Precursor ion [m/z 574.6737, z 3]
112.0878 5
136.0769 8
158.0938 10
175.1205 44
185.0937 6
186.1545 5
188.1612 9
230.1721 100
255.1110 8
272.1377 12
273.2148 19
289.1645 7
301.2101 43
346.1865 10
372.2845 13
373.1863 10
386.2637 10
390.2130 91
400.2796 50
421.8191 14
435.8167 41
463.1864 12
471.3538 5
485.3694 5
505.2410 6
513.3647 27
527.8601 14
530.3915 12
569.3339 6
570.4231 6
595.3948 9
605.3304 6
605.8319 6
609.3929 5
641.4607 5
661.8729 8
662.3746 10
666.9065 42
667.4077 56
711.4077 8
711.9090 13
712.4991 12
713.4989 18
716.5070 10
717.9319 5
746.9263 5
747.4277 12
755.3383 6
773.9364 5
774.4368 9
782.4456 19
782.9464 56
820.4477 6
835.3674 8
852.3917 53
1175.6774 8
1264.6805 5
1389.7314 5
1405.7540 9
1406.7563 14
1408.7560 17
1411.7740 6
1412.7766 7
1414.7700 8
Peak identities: 112.09 -> immonium R-NH3, 136.08 -> immonium Y, 158.09 -> y1-NH3, 175.12 -> y1, 185.09 -> internal PS, 230.17 -> whole tag, 272.14 -> y2-NH3, 273.21 -> a1, 289.16 -> y2, 301.21 -> b1, 372.28 -> a2, 373.19 -> y3-NH3, 390.21 -> y3, 400.28 -> b2, 435.82 -> b4++, 463.19 -> internal PSYD, 471.35 -> internal IK[+229.1629], 485.37 -> a3, 505.24 -> y4, 513.36 -> b3, 527.86 -> b6++, 570.42 -> internal VIK[+229.1629], 605.33 -> y8++, 605.83 -> y8++ M+1, 609.39 -> b7++, 661.87 -> y9++, 662.37 -> y9++ M+1, 666.91 -> b8++, 667.41 -> b8++ M+1, 711.41 -> y10++, 711.91 -> y10++ M+1, 755.34 -> y6, 835.37 -> y7-NH3, 852.39 -> y7
Best hit: [+229.1629]-AVIK[+229.1629]PSYDTNR (prob. 99%)
Modifications: a TMT 6/10/11-plex tag on the N-terminus and a TMT 6/10/11-plex tag on K4
Formula: C71[13C]8H130N18[15N]2O22
Error: +6.7 ppm
Intensity explained: 70%
Cleavages seen: 10 of 10
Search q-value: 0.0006
Protein match: Radical SAM domain protein (Dhaf_4175, B8FTU1)
Protein positions: 4-14
Specificity: one end was not made by the enzyme

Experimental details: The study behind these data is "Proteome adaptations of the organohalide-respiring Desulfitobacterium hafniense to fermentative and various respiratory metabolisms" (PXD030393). Sample organism: Desulfitobacterium hafniense DCB-2. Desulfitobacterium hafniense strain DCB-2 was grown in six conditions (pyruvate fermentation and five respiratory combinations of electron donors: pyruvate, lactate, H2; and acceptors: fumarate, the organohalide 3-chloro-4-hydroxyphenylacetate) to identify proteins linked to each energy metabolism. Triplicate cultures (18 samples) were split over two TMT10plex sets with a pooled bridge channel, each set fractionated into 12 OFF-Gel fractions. Recorded for this sample: strain: DCB-2; material: cells; extract: OFF-Gel peptide fraction; fraction: 12. The sample was digested using trypsin. Which instrument and fragmentation? Orbitrap Fusion Lumos and HCD.